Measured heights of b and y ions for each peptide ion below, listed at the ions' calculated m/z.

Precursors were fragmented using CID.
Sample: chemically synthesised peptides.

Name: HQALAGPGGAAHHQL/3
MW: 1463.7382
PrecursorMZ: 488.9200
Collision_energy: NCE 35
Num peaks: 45
169.085 3 b3++
199.113 3 y3++
260.160 74 y2
261.145 36 b5++
266.125 316 b2
267.643 54 y4++
289.656 60 b6++
303.161 97 y5++
337.162 73 b3
338.182 131 b7++
338.680 131 y6++
366.693 494 b8++
367.191 494 y7++
395.204 456 b9++
395.701 456 y8++
397.219 211 y3
430.722 133 b10++
444.228 999 y9++
450.246 199 b4
466.241 40 b11++
472.738 753 y10++
508.257 175 y11++
521.283 327 b5
534.278 436 y4
564.799 124 y12++
578.305 957 b6
600.318 864 y13++
603.300 523 b13++
605.315 333 y5
664.347 670 y14++
667.329 256 b14++
675.357 12 b7
676.353 442 y6
732.379 86 b8
733.374 248 y7
789.400 156 b9
790.395 332 y8
860.437 70 b10
887.448 96 y9
931.474 48 b11
944.470 49 y10
1015.507 28 y11
1068.533 21 b12
1128.591 4 y12
1205.592 2 b13

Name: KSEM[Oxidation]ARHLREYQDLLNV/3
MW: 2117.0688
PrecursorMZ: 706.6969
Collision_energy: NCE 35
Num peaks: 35
216.134 4 b2
232.129 58 y2
282.128 6 b5++
345.177 18 b3
345.213 18 y3
360.179 5 b6++
458.297 31 y4
485.250 8 b8++
492.212 7 b4
563.249 19 b5
563.301 19 b9++
573.324 21 y5
575.299 18 y9++
627.822 32 b10++
631.841 35 y10++
701.383 1 y6
709.354 4 b11++
719.350 6 b6
773.383 49 b12++
778.421 7 y12++
830.897 282 b13++
856.409 25 b7
864.446 17 y7
887.439 309 b14++
887.457 309 y14++
943.981 999 b15++
951.978 29 y15++
969.493 74 b8
993.489 51 y8
995.494 223 y16++
1001.002 402 b16++
1125.595 3 b9
1149.590 5 y9
1262.674 1 y10
1399.733 1 y11

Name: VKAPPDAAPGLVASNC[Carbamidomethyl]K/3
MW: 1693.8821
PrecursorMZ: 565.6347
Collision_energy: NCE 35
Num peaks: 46
211.097 1 y3++
228.171 47 b2
247.160 1 b5++
290.131 16 y5++
299.208 19 b3
307.143 31 y2
339.666 70 y6++
340.192 58 b7++
375.711 144 b8++
396.208 34 y7++
396.261 34 b4
421.186 214 y3
424.237 50 b9++
424.718 50 y8++
452.748 70 b10++
473.245 999 y9++
493.313 9 b5
508.218 498 y4
509.290 757 b11++
544.282 33 y11++
558.824 212 b12++
579.255 680 y5
594.343 535 b13++
601.795 2 y12++
608.340 40 b6
637.859 326 b14++
650.322 19 y13++
678.324 332 y6
679.377 233 b7
694.880 44 b15++
698.848 82 y14++
734.367 206 y15++
750.414 615 b8
774.896 75 b16++
791.408 50 y7
798.414 14 y16++
847.467 3 b9
848.429 60 y8
904.489 23 b10
945.482 170 y9
1016.519 4 y10
1017.573 95 b11
1087.556 1 y11
1116.641 8 b12
1187.678 1 b13
1299.636 1 y13

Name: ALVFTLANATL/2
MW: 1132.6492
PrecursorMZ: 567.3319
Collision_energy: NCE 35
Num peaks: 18
185.128 96 b2
233.150 299 y2
284.197 296 b3
304.187 86 y3
418.230 592 y4
431.265 328 b4
489.267 999 y5
532.313 380 b5
602.351 461 y6
645.397 814 b6
703.398 549 y7
716.434 814 b7
830.477 211 b8
850.467 550 y8
901.514 375 b9
949.535 41 y9
1002.562 466 b10
1062.619 1 y10

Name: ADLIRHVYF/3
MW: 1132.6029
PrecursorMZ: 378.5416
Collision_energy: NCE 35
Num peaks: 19
166.086 420 y1
187.071 118 b2
283.142 3 y4++
285.174 4 b5++
300.155 41 b3
329.150 86 y2
353.703 216 b6++
361.193 113 y5++
403.238 168 b7++
417.735 87 y6++
428.218 10 y3
474.277 999 y7++
484.769 533 b8++
531.790 491 y8++
565.277 1 y4
569.341 4 b5
706.399 15 b6
721.378 3 y5
805.468 5 b7

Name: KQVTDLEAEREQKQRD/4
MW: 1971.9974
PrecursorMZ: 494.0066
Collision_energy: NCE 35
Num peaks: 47
182.771 11 y4+++
209.606 6 y3++
229.142 5 b4++
257.161 7 b2
273.653 9 y4++
286.656 1 b5++
290.146 10 y2
320.505 108 y7+++
337.683 84 y5++
343.198 7 b6++
356.229 24 b3
363.520 8 y8+++
387.199 154 y9+++
390.875 2 b10+++
402.204 4 y6++
407.719 16 b7++
418.204 57 y3
430.213 113 y10+++
443.237 4 b8++
457.277 36 b4
467.908 626 y11+++
476.576 6 b12+++
480.254 52 y7++
506.250 21 y12+++
519.274 4 b13+++
539.932 57 y13+++
544.776 117 y8++
546.299 18 y4
572.304 377 b5
572.955 290 y14+++
580.294 999 y9++
585.809 11 b10++
615.641 222 y15+++
644.816 342 y10++
650.331 118 b11++
674.358 11 y5
685.388 122 b6
701.358 79 y11++
714.360 21 b12++
758.871 45 y12++
778.407 8 b13++
803.401 4 y6
809.395 80 y13++
814.430 34 b7
858.929 3 y14++
885.468 2 b8
1014.510 10 b9

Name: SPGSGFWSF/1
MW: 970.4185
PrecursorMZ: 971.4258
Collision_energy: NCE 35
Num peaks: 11
329.146 18 b4
386.167 48 b5
439.198 116 y3
533.235 376 b6
586.266 105 y4
643.287 36 y5
719.315 999 b7
730.320 57 y6
787.341 354 y7
806.347 654 b8
884.394 232 y8

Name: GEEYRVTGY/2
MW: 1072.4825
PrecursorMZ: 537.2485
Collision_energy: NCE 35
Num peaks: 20
182.081 283 y1
187.071 211 b2
239.103 611 y2
298.164 6 y5++
316.114 90 b3
340.150 285 y3
379.695 3 y6++
418.201 38 b7++
439.219 146 y4
444.217 212 y7++
446.712 93 b8++
479.177 67 b4
508.738 20 y8++
595.320 199 y5
635.278 202 b5
734.347 499 b6
758.383 343 y6
835.394 999 b7
887.426 440 y7
892.416 398 b8

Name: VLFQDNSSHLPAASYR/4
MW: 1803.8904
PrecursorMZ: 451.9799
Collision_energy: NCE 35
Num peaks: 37
175.119 51 y1
213.111 602 y3++
213.160 602 b2
248.629 5 y4++
284.148 13 y5++
305.500 15 y8+++
332.674 47 y6++
338.182 91 y2
360.228 140 b3
363.521 17 y10+++
389.216 44 y7++
401.535 63 y11+++
425.214 90 y3
439.878 156 y12+++
482.564 45 y13+++
488.287 71 b4
496.251 100 y4
501.262 83 y9++
531.587 999 y14+++
544.778 76 y10++
567.289 22 y5
569.281 61 y15+++
571.285 170 b10++
601.799 13 y11++
603.314 135 b5
655.330 152 b12++
659.313 30 y12++
664.341 23 y6
690.849 53 b13++
717.357 32 b6
723.342 5 y13++
734.365 9 b14++
777.425 2 y7
796.876 2 y14++
804.389 9 b7
1028.480 1 b9
1141.564 3 b10

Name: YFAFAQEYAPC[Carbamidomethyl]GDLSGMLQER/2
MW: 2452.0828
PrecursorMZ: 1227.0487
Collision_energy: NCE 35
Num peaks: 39
382.176 7 b3
432.220 24 y3
529.245 9 b4
545.304 42 y4
553.269 1 y10++
600.282 14 b5
633.284 2 y11++
676.345 13 y5
717.329 3 y13++
728.340 24 b6
733.366 62 y6
820.398 76 y7
857.383 50 b7
863.382 2 y15++
927.411 22 y16++
933.482 62 y8
962.930 9 y17++
1020.446 89 b8
1036.464 42 y18++
1048.509 21 y9
1071.983 35 y19++
1091.483 296 b9
1105.531 50 y10
1145.517 5 y20++
1188.536 9 b10
1265.561 18 y11
1348.567 18 b11
1362.614 999 y12
1405.588 9 b12
1433.651 286 y13
1520.615 20 b13
1596.714 135 y14
1633.699 31 b14
1720.731 19 b15
1725.757 76 y15
1777.753 5 b16
1853.816 32 y16
1908.793 24 b17
1924.853 18 y17

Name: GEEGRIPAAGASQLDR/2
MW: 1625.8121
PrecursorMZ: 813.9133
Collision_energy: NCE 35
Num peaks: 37
290.146 8 y2
316.114 12 b3
373.135 9 b4
403.230 10 y3
409.212 3 y8++
441.227 7 b9++
444.730 8 y9++
469.738 11 b10++
493.257 22 y10++
505.257 14 b11++
529.237 177 b5
531.289 22 y4
549.799 11 y11++
612.802 19 b13++
618.321 35 y5
642.321 113 b6
656.360 605 y13++
669.344 14 b14++
689.358 35 y6
720.881 999 y14++
739.373 29 b7
746.379 78 y7
810.410 3 b8
817.416 22 y8
881.448 67 b9
888.453 24 y9
938.469 28 b10
985.506 614 y10
1009.506 60 b11
1096.538 26 b12
1098.590 191 y11
1224.597 37 b13
1254.691 1 y12
1311.713 2 y13
1337.681 26 b14
1440.755 2 y14
1452.708 438 b15